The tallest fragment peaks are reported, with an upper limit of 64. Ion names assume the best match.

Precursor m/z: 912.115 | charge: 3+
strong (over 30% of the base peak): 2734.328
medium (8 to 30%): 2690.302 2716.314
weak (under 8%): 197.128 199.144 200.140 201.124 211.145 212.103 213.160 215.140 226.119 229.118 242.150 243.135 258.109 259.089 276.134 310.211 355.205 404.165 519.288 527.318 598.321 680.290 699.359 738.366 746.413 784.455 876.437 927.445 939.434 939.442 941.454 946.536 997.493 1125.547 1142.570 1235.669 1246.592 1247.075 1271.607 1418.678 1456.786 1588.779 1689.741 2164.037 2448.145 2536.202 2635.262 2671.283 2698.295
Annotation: 199.144 [b2]; 519.288 [y5]; 746.413 [y7]; 946.536 [y9]; 1456.786 [y13]; 1689.741 [b15]; 2536.202 [y23]; 2635.262 [y24]; 2734.328 [parent]
Top hit: VVGGQEATPNTWPWQVSLQVLSSGR, carrying a potassium ion in place of a proton (+37.956 Da) at an undetermined site
Match confidence: 40%
Not ruled out: other - 60%
Observed mass: 2733.323 Da

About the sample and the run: The sample material stems from Mus musculus. Conditions of this sample: strain: NOD; material: pancreatic islets. Digestion: trypsin. Which instrument? timsTOF. The peak lists were processed by MaxQuant, which moves fragments of known charge to their 1+ m/z.